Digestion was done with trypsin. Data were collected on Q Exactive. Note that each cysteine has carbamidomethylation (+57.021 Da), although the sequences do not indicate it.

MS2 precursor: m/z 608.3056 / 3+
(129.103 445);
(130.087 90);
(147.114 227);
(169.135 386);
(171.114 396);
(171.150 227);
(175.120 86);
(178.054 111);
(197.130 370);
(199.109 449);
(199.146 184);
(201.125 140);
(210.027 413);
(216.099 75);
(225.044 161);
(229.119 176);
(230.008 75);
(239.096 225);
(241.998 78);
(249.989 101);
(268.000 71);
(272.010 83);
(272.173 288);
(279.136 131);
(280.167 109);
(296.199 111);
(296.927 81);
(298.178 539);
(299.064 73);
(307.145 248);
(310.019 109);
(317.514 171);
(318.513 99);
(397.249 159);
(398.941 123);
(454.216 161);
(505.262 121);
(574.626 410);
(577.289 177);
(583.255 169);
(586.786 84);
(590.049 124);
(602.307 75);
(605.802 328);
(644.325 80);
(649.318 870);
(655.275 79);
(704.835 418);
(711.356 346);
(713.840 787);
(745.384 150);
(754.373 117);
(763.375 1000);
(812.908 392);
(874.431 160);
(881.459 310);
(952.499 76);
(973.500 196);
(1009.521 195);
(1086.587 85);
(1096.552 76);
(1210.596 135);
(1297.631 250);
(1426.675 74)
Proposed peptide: TPVVESGGSGAGIKEFCK
How sure: 99%
Mods: only the fixed ones
Theoretical neutral mass: 1821.8931 Da
Backbone bonds with an ion: 16 of 17
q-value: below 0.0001
Order not fixed by the main ion series: G12-I13
Fragment matches:
| m/z | ion |
|---|---|
| 129.103 | y1-18 |
| 130.087 | y1-17 |
| 147.114 | y1 |
| 169.135 | int(PV-28) |
| 171.114 | a2 |
| 171.150 | int(VV-28) |
| 197.130 | int(PV) |
| 199.109 | b2 |
| 199.146 | int(VV) |
| 201.125 | int(VE-28) |
| 216.099 | int(SGA) |
| 229.119 | int(VE) |
| 280.167 | b3-18 |
| 296.199 | int(PVV) |
| 298.178 | b3 |
| 307.145 | y2 |
| 397.249 | b4 |
| 454.216 | y3 |
| 505.262 | y9^2 |
| 574.626 | y17^3 |
| 577.289 | y11^2 |
| 583.255 | y4 |
| 602.307 | p-18^3 |
| 605.802 | y12^2 |
| 649.318 | y13^2 |
| 704.835 | y14-18^2 |
| 711.356 | y5 |
| 713.840 | y14^2 |
| 754.373 | y15-18^2 |
| 763.375 | y15^2 |
| 812.908 | y16^2 |
| 881.459 | y7 |
| 952.499 | y8 |
| 1009.521 | y9 |
| 1096.552 | y10 |
| 1210.596 | y12 |
| 1297.631 | y13 |
| 1426.675 | y14 |